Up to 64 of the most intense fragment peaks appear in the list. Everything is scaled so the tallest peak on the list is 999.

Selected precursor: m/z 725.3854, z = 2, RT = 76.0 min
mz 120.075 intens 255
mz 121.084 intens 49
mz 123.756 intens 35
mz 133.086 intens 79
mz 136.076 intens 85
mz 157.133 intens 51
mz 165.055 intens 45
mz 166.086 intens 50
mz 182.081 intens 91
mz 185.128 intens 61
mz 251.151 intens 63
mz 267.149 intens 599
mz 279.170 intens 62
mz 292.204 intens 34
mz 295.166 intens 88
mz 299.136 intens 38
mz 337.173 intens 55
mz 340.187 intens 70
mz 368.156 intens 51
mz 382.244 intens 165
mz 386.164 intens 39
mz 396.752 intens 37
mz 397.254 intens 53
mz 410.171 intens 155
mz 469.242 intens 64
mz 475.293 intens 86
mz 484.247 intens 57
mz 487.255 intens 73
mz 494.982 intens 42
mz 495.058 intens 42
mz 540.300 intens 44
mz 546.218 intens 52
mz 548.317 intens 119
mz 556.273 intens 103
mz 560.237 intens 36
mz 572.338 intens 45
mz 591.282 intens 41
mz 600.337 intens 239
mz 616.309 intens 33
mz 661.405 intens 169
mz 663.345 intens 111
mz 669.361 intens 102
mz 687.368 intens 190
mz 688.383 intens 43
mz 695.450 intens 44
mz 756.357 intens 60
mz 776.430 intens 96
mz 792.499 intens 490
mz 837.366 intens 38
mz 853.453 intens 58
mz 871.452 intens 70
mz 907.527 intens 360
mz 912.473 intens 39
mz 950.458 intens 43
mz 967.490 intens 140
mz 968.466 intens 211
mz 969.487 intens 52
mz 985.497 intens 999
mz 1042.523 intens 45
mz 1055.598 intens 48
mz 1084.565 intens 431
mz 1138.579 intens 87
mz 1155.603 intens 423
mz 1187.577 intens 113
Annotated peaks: 985.497 = b9+; 1084.565 = b10+; 1155.603 = b11+; 600.337 = b5+; 968.466 = b9-NH3+; 687.368 = b6+; 967.490 = b9-H2O+; 669.361 = b6-H2O+; 182.081 = y1+; 295.166 = y2+; 1138.579 = b11-NH3+; 136.076 = immonium Y; 487.255 = b4+; 871.452 = b8+; 340.187 = PEL internal; 469.242 = b4-H2O+; 185.128 = AI internal; 853.453 = b8-H2O+; 157.133 = AI-CO internal; 540.300 = PELLS internal; 386.164 = SPSN internal; 299.136 = PSN internal
Putative peptide: FPELLSPSNVAIY
Confidence: 99%
Could also be: none in contention
Chemical formula: C69H104N14O20
Calculated mass: 1448.7551 Da
Precursor mass error: +0.8 ppm
Bonds covered: 8 of 12
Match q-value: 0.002
Organism: Homo sapiens
Neutral mass: 1448.756 Da

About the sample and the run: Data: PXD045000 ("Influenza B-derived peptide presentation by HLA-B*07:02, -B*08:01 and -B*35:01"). Sample species: Homo sapiens. Recorded for this sample: strain: C1R.B*35:01; material: B-lymphoblastoid cells; genotype: transfected with HLA-B*35:01; treatment: uninfected; extract: HLA class I peptides immunopurified with W6/32 antibody; fraction: pool 8. There was no protease digestion in this experiment. The instrument was Q Exactive.